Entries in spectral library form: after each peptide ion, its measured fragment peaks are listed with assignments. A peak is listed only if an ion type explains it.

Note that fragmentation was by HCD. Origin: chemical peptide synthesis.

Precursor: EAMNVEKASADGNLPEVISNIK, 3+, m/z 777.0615
129.102 6 y1-H2O
147.113 5 y1
201.087 4 b2
227.102 6 PE internal
326.171 4 PEV internal
428.160 4 b4-H2O
450.263 46 y8++
461.271 6 y4
506.807 4 y9++
527.227 5 b5-H2O
545.238 5 b5
574.355 7 y5
650.780 4 b13-NH3++
659.291 9 b13++
673.424 8 y6
706.826 3 b14-H2O++
707.325 4 b14-NH3++
715.830 16 b14++
802.463 11 y7
899.519 100 y8
925.947 7 b18-H2O++
926.450 18 b18-NH3++
999.525 4 y19++
1203.537 3 b12
1299.565 5 b13-H2O
1317.573 9 b13
1430.658 7 b14
Estimated confidence: 99%

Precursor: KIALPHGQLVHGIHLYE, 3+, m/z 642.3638
110.071 12 imm. H
136.076 26 imm. Y
148.061 10 y1
235.119 14 PH internal
242.185 11 b2
249.160 9 LY-CO internal
277.155 12 LY internal
311.124 53 y2
398.313 10 a4
423.255 13 b8++
426.308 19 b4
434.718 9 y7++
479.796 16 b9++
529.335 9 b10++
561.266 15 y4
626.377 8 b12++
633.332 15 y11++
636.367 14 parent-H2O+++
636.690 65 parent-NH3+++
682.912 17 b13++
701.862 9 y12++
731.369 14 y6
741.390 16 y13-H2O++
742.925 9 b14-NH3++
750.392 100 y13++
751.430 69 b14++
806.932 14 y14++
807.983 52 b15++
842.454 84 y15++
868.432 22 y7
898.996 44 y16++
967.504 10 y8
1057.647 7 b10
1265.661 7 y11
Estimated confidence: 99%

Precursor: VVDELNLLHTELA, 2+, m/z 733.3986
171.149 100 a2
199.144 63 b2
203.139 41 y2
215.103 3 VD internal
231.098 4 TE internal
245.077 14 DE internal
314.171 25 b3
344.146 8 VDE internal
358.161 10 DEL internal
368.157 4 HTE internal
415.219 7 y4-H2O
443.214 23 b4
457.229 14 VDEL internal
481.240 9 LHTE internal
528.304 6 a5
552.278 4 y5-H2O
556.298 10 b5
570.289 33 y5
623.329 5 b11-H2O++
625.320 3 y11-H2O++
632.333 19 b11++
653.314 3 b6-NH3
665.365 3 y6-H2O
670.340 6 b6
675.358 6 y12-NH3++
683.373 20 y6
688.872 5 b12++
766.401 4 b7-NH3
783.425 10 b7
796.456 12 y7
892.491 4 y8-H2O
896.512 4 b8
910.501 36 y8
1023.584 18 y9
1033.570 7 b9
1134.613 6 b10
1152.626 11 y10
1245.651 7 b11-H2O
1246.639 7 b11-NH3
1249.643 8 y11-H2O
1250.638 8 y11-NH3
1263.659 36 b11
1267.654 71 y11
1366.730 5 y12
Estimated confidence: 99%